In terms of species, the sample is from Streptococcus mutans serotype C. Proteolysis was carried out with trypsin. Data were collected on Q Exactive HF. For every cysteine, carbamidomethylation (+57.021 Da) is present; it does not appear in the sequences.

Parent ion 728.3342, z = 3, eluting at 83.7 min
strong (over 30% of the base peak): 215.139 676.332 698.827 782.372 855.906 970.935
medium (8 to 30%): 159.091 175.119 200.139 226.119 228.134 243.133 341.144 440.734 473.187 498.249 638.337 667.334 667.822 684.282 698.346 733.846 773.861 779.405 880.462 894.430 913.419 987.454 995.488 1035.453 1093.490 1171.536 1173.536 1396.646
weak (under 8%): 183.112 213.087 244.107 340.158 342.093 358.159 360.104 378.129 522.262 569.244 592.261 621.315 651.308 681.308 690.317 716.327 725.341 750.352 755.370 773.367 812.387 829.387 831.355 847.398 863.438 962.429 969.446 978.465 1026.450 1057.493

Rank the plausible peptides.
LEDDFPDQLDDLESGYRR
Estimated confidence: 99%

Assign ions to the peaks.
- 175.12: y(1)
- 213.09: int PD
- 215.14: a(2)
- 243.13: b(2)
- 341.14: int PDQ
- 342.09: int EDD-H2O
- 358.16: b(3)
- 360.10: int EDD
- 378.13: int DDF
- 440.73: y(7)²⁺
- 473.19: b(4)
- 498.25: y(8)²⁺
- 621.32: y(5)-NH3
- 638.34: y(5)
- 667.82: y(11)-NH3²⁺
- 676.33: y(11)²⁺
- 684.28: int PDQLDD
- 733.85: y(12)²⁺
- 750.35: y(6)-NH3
- 773.37: y(13)-H2O²⁺
- 773.86: y(13)-NH3²⁺
- 782.37: y(13)²⁺
- 847.40: y(14)-NH3²⁺
- 855.91: y(14)²⁺
- 863.44: y(7)-NH3
- 880.46: y(7)
- 913.42: y(15)²⁺
- 970.94: y(16)²⁺
- 978.47: y(8)-NH3
- 995.49: y(8)
- 1026.45: y(17)-H2O²⁺
- 1035.45: y(17)²⁺
- 1093.49: y(9)-NH3
Probable co-eluting peptide: KGTGPGAEMTGWLNLPQNYDKEEFAR/4 at m/z 728.10, with y(5) 651.31, b(8) 698.35, y(6) 779.41, b(9) 829.39, y(7) 894.43, b(11) 987.45, y(8) 1057.49, y(9) 1171.54, b(12) 1173.54, y(11) 1396.65